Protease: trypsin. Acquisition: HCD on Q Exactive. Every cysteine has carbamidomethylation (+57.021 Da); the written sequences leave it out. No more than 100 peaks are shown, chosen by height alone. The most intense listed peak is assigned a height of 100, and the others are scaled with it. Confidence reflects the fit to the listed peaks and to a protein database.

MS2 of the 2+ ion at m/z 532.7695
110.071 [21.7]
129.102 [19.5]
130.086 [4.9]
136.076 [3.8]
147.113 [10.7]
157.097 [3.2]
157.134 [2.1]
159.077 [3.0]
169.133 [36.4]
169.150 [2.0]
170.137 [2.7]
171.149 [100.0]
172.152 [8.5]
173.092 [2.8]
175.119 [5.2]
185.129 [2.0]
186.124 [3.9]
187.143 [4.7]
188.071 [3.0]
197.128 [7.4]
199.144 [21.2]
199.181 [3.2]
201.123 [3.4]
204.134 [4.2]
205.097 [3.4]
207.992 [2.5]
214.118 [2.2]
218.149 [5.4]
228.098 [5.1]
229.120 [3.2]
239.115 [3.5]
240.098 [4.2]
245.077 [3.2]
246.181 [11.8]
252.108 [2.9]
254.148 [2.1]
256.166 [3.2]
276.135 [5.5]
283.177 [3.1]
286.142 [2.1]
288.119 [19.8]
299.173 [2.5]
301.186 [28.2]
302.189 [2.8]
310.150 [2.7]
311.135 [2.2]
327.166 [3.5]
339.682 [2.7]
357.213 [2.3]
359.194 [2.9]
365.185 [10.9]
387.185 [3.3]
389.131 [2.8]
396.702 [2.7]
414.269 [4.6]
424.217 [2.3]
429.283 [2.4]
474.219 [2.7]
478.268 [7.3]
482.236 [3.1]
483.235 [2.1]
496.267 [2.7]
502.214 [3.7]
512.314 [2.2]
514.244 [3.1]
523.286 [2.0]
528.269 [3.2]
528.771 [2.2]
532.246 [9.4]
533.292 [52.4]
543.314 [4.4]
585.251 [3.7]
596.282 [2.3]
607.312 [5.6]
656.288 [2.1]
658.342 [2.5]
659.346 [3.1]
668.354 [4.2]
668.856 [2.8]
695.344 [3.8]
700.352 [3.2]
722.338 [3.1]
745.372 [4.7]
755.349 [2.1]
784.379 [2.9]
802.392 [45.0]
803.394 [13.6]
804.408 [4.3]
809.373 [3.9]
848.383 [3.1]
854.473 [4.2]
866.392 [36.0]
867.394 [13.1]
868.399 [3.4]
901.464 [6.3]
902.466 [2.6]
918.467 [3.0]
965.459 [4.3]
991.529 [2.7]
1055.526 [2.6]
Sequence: VVGSDELM(ox)AK
Posterior probability: 99%
Calculated monoisotopic mass: 1063.5220 Da
Measured neutral mass: 1063.524 Da
Fragment annotation: 129.102 y1-18, 130.086 y1-17, 147.113 y1, 171.149 a2, 172.152 a2 13C, 199.144 b2, 201.123 y2-17, 218.149 y2, 256.166 b3, 301.186 y3-64, 302.189 y3-64 13C, 365.185 y3, 389.131 internal GSDE, 414.269 y4-64, 478.268 y4, 543.314 y5-64, 607.312 y5, 658.342 y6-64, 700.352 b7, 722.338 y6, 745.372 y7-64, 802.392 y8-64, 803.394 y8-64 13C, 809.373 y7, 848.383 y8-18, 866.392 y8, 867.394 y8 13C, 868.399 y8 13C2, 901.464 y9-64, 902.466 y9-64 13C, 965.459 y9